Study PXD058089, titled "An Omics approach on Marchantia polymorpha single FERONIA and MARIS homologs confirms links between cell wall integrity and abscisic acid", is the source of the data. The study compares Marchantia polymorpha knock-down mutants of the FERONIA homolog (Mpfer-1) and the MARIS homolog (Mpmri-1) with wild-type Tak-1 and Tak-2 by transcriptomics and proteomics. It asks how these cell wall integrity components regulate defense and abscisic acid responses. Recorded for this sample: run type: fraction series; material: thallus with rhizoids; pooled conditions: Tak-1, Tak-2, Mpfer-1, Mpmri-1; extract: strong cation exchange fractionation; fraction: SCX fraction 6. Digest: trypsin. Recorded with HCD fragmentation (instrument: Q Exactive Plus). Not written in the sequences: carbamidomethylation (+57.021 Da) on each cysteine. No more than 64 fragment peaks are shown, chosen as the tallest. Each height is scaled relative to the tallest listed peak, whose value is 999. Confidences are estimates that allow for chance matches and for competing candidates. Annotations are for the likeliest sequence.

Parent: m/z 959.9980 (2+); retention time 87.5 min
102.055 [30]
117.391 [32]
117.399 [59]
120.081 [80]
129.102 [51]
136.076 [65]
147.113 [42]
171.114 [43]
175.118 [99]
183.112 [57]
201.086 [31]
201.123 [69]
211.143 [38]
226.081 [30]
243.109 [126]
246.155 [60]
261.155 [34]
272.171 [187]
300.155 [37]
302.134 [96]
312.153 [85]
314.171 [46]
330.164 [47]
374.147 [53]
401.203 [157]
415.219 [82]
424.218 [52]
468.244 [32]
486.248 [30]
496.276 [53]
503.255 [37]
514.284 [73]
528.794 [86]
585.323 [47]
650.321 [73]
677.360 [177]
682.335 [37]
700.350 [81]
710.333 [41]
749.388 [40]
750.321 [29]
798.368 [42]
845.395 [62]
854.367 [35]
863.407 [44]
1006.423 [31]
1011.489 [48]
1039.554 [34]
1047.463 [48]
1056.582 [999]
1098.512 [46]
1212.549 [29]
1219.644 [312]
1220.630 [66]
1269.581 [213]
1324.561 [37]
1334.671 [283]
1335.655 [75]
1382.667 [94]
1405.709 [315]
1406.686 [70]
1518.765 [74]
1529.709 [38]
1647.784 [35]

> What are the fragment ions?
175.118 [y1 +R]; 246.155 [y2 +A]; 503.255 [y5 +AGE]; 650.321 [y6 +F]; 749.388 [y7 +V]; 1056.582 [y10 +PPL]; 528.794 [y10++]; 1219.644 [y11 +Y]; 1334.671 [y12 +D]; 1405.709 [y13 +A]; 201.123 [b2 +VT]; 330.164 [b3 +E]; 401.203 [b4 +A]; 514.284 [b5 +L]; 585.323 [b6 +A]; 700.350 [b7 +D]; 863.407 [b8 +Y]; 1039.554 [y10-NH3]; 183.112 [b2-H2O]; 312.153 [b3-H2O]; 496.276 [b5-H2O]; 682.335 [b7-H2O]; 845.395 [b8-H2O]; 201.086 [EA internal]; 211.143 [PL internal]; 300.155 [LAD internal]; 302.134 [TEA internal]; 314.171 [EAL internal]; 415.219 [TEAL internal]; 102.055 [E immonium]; 120.081 [F immonium]; 136.076 [Y immonium]

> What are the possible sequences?
  VTEALADYPPLVFAGEAR	99%

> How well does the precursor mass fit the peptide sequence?
The expected m/z is 959.9991, making the error -1.1 ppm.

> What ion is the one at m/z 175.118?
Peak at m/z 175.118, assigned y1: the last residue (R), charge 1+.

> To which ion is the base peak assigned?
m/z 1056.582 is assigned as y10, that is, the last 10 residues (PPLVFAGEAR), charge 1+.